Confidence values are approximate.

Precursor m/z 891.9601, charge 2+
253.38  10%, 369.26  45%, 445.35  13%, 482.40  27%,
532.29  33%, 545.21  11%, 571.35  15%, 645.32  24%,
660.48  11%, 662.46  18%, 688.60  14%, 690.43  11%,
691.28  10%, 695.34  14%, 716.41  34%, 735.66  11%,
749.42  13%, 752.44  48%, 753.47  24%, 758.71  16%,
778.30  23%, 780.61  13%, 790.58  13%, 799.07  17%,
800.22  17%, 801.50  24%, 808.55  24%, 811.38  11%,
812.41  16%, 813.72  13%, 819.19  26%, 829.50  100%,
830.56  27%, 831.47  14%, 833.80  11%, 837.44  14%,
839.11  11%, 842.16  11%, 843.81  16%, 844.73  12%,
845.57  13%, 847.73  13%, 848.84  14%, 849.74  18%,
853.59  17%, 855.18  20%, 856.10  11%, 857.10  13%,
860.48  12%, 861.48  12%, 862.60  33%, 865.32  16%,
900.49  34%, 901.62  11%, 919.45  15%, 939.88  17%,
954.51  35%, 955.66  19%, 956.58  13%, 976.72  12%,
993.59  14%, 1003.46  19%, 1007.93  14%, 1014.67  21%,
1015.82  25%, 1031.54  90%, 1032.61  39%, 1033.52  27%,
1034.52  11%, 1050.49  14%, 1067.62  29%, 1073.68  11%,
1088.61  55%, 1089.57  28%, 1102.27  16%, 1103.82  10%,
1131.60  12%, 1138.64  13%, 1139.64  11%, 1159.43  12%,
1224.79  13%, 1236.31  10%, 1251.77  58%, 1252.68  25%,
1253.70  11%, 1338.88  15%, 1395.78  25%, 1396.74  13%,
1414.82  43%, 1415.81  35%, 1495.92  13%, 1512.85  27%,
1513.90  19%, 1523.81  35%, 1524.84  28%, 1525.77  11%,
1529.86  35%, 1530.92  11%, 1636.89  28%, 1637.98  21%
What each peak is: 445.35 is y4 | 532.29 is y5 | 695.34 is y6 | 752.44 is y7 | 954.51 is y9 | 1067.62 is y10 | 1138.64 is y11 | 1414.82 is y13 | 1529.86 is y14 | 369.26 is b3 | 482.40 is b4 | 645.32 is b5 | 716.41 is b6 | 829.50 is b7 | 900.49 is b8 | 1031.54 is b9 | 1088.61 is b10 | 1251.77 is b11 | 1395.78 is b13 | 1523.81 is b14 | 1636.89 is b15 | 812.41 is b7-NH3 | 801.50 is a7 | 753.47 is y7 13C | 830.56 is b7 13C | 901.62 is b8 13C | 955.66 is y9 13C | 1032.61 is b9 13C | 1089.57 is b10 13C | 1139.64 is y11 13C | 1252.68 is b11 13C | 1415.81 is y13 13C | 1524.84 is b14 13C | 1530.92 is y14 13C | 1637.98 is b15 13C
Putative peptide: RPDLYALAMGYSGQLK, firm
Modified residues: none
Chemical formula: C80H127N21O23S
Calculated monoisotopic mass: 1781.9134 Da
Precursor mass error: -4.4 ppm
Share of listed intensity explained: 54%
Bond coverage: 14 of 15
Residues whose order the peaks leave open: R1-P2

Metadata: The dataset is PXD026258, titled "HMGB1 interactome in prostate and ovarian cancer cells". The sample was obtained from Homo sapiens. The sample: strain: PC-3; material: cancer cells; treatment: anti-THOC5 immunoprecipitation. Digestion enzyme: trypsin. The mass spectrometer used was LTQ Orbitrap Velos, with CID as the fragmentation method. Fragment m/z values are accurate only to about 0.5.